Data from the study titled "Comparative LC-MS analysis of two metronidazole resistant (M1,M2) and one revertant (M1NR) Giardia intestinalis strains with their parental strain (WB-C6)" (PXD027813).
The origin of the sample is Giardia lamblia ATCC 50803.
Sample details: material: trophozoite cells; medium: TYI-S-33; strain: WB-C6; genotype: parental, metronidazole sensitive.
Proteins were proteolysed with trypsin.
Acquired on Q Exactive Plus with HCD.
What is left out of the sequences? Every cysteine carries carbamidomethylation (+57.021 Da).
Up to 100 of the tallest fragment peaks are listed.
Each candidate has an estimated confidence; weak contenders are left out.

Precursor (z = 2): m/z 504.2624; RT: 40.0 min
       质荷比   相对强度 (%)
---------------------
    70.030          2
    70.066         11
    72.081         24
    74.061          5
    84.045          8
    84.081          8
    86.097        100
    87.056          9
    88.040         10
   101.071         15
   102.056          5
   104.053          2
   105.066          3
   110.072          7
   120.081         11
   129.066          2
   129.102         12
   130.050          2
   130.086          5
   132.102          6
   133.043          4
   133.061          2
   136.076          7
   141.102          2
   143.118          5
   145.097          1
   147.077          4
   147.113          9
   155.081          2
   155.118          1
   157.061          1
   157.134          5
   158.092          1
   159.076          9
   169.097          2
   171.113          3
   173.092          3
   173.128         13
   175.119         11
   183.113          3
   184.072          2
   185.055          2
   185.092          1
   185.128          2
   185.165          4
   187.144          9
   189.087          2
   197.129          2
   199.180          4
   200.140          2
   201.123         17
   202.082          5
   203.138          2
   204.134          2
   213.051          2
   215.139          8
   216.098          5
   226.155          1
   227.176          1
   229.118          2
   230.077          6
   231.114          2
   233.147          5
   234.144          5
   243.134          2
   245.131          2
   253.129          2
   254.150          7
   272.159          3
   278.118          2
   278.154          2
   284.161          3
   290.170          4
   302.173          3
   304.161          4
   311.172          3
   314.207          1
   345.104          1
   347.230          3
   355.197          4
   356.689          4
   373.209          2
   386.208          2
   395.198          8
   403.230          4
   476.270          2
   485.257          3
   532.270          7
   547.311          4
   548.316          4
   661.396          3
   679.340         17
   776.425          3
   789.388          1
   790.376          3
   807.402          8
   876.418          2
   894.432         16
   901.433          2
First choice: ISQFEVER, probability 99%
Mods: none | Chemical formula: C44H70N12O15 | From protein: Radial spokehead-like protein (GL50803_0016720, A8BE66) | Position in protein: 132-139 | Species: Giardia intestinalis | Neutral mass: 1006.510 Da
Annotation: y1+ at 175.119, y2+ at 304.161, y3+ at 403.230, y4+ at 532.270, y5+ at 679.340, y6+ at 807.402, y7+ at 894.432, b2+ at 201.123, y1-NH3+ at 158.092, y6-H2O+ at 789.388, y6-NH3+ at 790.376, y6-H2O++ at 395.198, y7-H2O+ at 876.418, b2-H2O+ at 183.113, b3-H2O+ at 311.172, a2+ at 173.128, internal SQ at 216.098, internal EV at 229.118, imm(V) at 72.081, imm(E-H2O) at 84.045, imm(L/I) at 86.097, imm(Q) at 101.071, imm(E) at 102.056, imm(F) at 120.081